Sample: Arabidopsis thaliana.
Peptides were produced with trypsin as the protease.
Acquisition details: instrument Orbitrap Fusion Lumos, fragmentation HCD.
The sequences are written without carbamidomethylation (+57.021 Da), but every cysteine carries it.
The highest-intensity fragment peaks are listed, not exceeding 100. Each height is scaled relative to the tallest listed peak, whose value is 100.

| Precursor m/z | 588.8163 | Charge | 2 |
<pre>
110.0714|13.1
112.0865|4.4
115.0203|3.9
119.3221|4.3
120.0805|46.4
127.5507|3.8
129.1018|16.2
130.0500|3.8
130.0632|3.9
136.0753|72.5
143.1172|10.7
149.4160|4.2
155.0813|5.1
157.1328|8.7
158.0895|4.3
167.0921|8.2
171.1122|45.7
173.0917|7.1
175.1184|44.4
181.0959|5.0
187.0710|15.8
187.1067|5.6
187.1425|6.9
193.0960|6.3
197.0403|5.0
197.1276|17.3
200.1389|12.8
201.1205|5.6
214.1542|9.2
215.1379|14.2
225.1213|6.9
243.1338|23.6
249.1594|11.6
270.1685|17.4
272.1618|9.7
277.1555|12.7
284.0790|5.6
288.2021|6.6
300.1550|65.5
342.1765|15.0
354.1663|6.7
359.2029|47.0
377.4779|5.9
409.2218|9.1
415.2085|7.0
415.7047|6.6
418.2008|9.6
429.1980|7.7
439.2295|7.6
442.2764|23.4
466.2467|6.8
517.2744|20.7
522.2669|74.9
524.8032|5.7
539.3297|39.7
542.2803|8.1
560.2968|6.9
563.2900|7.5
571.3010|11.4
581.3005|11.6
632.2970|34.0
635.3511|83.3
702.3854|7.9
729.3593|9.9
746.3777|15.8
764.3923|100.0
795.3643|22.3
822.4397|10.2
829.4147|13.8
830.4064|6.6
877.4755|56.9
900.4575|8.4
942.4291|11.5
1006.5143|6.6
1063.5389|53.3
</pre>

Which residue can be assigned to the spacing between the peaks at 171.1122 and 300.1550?
The gap comes to 129.0428. The residue that fits is glutamate (E), residue mass 129.0426.

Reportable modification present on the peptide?
No modifications to list.

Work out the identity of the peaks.
112.0865  imm R-NH3
136.0753  imm Y
143.1172  a2
158.0895  y1-NH3
171.1122  b2
175.1184  y1
187.0710  int(GE)
215.1379  int(EL-CO)
225.1213  int(EL-H2O)
243.1338  int(EL)
249.1594  int(IY-CO)
272.1618  a3
277.1555  int(IY)
300.1550  b3
342.1765  y3-NH3
359.2029  y3
429.1980  int(GELE)
522.2669  y4
542.2803  b5
635.3511  y5
746.3777  y6-H2O
764.3923  y6
877.4755  y7
1006.5143  y8
1063.5389  y9

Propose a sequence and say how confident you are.
LGELEIYPSR - 99%

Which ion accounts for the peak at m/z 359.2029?
m/z 359.2029 represents y3, namely the last 3 residues (PSR), charge 1+.

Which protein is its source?
RNA polymerase II C-terminal domain phosphatase-like 1 (CPL1, Q5YDB6), residues 16 to 25 (not unique: other genes encoding it, 3).

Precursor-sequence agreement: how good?
The error is -0.5 ppm, given a calculated m/z of 588.8166.